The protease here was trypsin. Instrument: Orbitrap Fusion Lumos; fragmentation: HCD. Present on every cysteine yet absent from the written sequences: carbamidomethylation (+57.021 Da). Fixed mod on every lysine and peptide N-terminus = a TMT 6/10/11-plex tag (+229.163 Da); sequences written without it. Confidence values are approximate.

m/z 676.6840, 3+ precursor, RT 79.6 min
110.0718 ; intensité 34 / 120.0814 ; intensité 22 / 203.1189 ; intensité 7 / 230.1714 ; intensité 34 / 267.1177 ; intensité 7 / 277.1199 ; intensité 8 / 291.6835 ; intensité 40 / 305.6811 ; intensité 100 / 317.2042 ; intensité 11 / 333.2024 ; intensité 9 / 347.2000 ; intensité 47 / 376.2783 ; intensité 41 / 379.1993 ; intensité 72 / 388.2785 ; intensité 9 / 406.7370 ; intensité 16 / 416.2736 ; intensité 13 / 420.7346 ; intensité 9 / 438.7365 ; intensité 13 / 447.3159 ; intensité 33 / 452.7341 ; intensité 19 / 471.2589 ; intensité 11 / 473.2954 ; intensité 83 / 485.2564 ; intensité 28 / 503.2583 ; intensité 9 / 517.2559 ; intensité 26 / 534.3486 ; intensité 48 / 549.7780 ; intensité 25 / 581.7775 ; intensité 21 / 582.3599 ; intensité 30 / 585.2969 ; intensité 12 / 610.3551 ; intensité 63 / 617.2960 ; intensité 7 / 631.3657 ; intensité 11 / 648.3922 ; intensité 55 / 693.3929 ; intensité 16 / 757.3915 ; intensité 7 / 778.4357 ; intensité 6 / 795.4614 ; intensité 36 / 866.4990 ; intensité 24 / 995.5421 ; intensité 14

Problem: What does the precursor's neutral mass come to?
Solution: 2027.030 Da, i.e. (m/z − 1.00728) × 3.

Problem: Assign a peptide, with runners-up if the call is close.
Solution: SVGHM[+15.9949]FEEAFNSAK - high

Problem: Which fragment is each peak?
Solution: 110.0718 [imm H], 120.0814 [imm F], 230.1714 [intact tag], 277.1199 [internal FE], 305.6811 [b4++], 317.2042 [b1], 376.2783 [y1], 379.1993 [b5++], 388.2785 [a2], 416.2736 [b2], 447.3159 [y2], 452.7341 [b6++], 473.2954 [b3], 517.2559 [b7++], 534.3486 [y3], 581.7775 [b8++], 582.3599 [a4], 610.3551 [b4], 617.2960 [b9++], 631.3657 [y4-NH3], 648.3922 [y4], 693.3929 [b5-CH4SO], 757.3915 [b5], 778.4357 [y5-NH3], 795.4614 [y5], 866.4990 [y6], 995.5421 [y7]

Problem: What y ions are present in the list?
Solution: y1, y2, y3, y4, y5, y6 and y7.

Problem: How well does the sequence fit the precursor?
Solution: The calculated m/z equals 676.6802; accordingly, the error equals +5.6 ppm.

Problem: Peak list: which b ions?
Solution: b1, b2, b3, b4, b5, b6, b7, b8 and b9.